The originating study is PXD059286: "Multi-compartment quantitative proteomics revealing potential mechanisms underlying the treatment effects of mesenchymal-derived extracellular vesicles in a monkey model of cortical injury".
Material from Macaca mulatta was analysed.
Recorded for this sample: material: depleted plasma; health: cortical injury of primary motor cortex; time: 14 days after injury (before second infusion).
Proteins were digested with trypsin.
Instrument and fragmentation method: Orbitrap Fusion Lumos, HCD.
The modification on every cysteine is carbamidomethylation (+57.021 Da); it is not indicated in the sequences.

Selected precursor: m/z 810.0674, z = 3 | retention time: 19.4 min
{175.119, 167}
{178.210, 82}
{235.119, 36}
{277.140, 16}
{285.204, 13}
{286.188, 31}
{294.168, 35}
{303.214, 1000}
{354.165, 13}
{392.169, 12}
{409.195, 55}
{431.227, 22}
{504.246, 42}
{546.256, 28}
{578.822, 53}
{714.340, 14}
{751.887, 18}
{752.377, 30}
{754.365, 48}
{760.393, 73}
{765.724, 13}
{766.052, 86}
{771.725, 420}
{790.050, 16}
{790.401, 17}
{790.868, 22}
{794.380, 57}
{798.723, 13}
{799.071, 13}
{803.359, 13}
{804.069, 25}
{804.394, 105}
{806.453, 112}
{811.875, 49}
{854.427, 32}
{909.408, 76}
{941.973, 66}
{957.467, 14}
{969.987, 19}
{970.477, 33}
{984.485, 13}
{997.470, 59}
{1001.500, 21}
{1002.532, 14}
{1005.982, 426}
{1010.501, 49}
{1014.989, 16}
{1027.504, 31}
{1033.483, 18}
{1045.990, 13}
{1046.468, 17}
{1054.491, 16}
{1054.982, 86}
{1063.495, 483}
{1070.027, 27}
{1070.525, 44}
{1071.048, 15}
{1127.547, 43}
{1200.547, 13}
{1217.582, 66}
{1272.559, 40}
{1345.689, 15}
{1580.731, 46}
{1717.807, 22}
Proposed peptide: DHRHPHEPHEHGRPPPPDKR (0.90)
PTMs: none
Monoisotopic mass: 2427.1805 Da
Share of listed intensity explained: 81%
Bonds covered: 10 of 19
Source protein: Histidine-rich glycoprotein (EGK_11809, G7MJ28)
Residues: 286-305
Protein's organism: Macaca mulatta
Observed mass: 2427.180 Da
Peak identities: 175.119 = y1; 235.119 = int HP; 285.204 = y2-H2O; 286.188 = y2-NH3; 294.168 = int HR; 303.214 = y2; 392.169 = b3-NH3; 409.195 = b3; 431.227 = int HRH; 504.246 = int PPPPD; 546.256 = b4; 578.822 = y10²⁺; 714.340 = int PHEHGR; 751.887 = y13-NH3²⁺; 760.393 = y13²⁺; 771.725 = y19³⁺; 803.359 = b13-NH3²⁺; 804.069 = prec-H2O³⁺; 804.394 = prec-NH3³⁺; 806.453 = y7; 811.875 = b13²⁺; 909.408 = b7; 941.973 = y16²⁺; 957.467 = b16²⁺; 997.470 = b17-NH3²⁺; 1001.500 = y17-H2O²⁺; 1005.982 = b17²⁺; 1010.501 = y17²⁺; 1054.491 = b18-H2O²⁺; 1054.982 = b18-NH3²⁺; 1063.495 = b18²⁺; 1127.547 = b19²⁺; 1272.559 = b10